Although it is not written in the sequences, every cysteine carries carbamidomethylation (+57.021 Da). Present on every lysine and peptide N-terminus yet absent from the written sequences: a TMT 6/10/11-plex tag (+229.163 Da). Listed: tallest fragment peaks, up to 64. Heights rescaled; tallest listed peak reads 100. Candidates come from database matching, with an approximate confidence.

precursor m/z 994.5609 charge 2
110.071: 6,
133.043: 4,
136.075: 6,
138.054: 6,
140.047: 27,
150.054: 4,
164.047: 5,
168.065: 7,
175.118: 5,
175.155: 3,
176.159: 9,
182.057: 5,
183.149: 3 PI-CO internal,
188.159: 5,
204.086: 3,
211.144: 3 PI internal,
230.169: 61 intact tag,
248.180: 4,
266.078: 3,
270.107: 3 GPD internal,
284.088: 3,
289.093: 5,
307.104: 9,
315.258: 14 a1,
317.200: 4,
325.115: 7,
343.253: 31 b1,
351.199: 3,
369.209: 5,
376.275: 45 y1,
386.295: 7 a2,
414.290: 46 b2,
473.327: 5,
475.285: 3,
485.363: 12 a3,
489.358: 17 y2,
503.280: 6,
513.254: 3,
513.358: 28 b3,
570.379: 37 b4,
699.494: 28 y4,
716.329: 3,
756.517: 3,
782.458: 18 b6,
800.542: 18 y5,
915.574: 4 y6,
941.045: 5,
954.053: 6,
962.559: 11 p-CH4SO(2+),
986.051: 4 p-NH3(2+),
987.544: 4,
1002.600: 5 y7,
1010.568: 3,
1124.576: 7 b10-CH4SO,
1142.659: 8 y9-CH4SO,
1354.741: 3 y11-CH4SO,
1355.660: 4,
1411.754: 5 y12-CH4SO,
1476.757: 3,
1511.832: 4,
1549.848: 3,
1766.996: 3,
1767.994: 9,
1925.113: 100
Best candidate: LAVGPDGM[Oxidation]SDTPILK, secure
PTMs: oxidation on M8; Calculated monoisotopic mass: 1987.1066 Da; Precursor error: +0.3 ppm; Explained intensity: 58%; Bond coverage: 11 of 14; Species: Nematostella vectensis; Measured neutral mass: 1987.107 Da

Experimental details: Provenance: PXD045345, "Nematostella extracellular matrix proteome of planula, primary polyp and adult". Species sampled: Nematostella vectensis. Sample conditions: material: decellularized mesoglea (extracellular matrix). Protease for the digest: trypsin. MS instrument: Q Exactive.